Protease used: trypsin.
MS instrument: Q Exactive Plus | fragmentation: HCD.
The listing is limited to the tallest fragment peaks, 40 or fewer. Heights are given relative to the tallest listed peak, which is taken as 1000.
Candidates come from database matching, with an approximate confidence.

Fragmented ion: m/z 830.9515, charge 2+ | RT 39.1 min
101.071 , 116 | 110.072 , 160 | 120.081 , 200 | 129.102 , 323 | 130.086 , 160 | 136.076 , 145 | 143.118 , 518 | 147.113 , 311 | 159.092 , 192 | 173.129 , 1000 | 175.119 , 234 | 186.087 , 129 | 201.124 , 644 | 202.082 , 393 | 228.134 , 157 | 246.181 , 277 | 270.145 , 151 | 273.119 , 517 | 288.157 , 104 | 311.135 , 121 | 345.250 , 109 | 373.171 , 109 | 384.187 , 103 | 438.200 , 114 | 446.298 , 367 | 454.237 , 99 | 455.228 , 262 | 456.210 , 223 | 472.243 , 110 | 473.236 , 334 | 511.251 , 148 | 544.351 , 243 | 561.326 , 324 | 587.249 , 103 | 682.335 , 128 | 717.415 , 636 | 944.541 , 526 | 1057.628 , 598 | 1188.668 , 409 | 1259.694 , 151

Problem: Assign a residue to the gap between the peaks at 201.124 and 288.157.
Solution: Observed 87.033, residue mass 87.032, matched to serine (S).

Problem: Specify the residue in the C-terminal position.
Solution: K (lysine).

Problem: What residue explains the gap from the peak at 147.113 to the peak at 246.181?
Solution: The gap equals 99.068 and corresponds to valine (V), which has a residue mass of 99.068.

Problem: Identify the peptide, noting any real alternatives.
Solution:
1. SLSNAMLNLGVDTVVK	0.99

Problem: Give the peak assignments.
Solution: 147.11 y1, 246.18 y2, 345.25 y3, 446.30 y4, 561.33 y5, 717.42 y7, 944.54 y9, 1057.63 y10, 1188.67 y11, 1259.69 y12, 201.12 b2, 288.16 b3, 473.24 b5, 129.10 y1-H2O, 130.09 y1-NH3, 270.15 b3-H2O, 384.19 b4-H2O, 455.23 b5-H2O, 456.21 b5-NH3, 587.25 b6-NH3, 173.13 a2, 186.09 int. NA, 202.08 int. SN, 228.13 int. LN, 273.12 int. SNA, 373.17 int. GVDT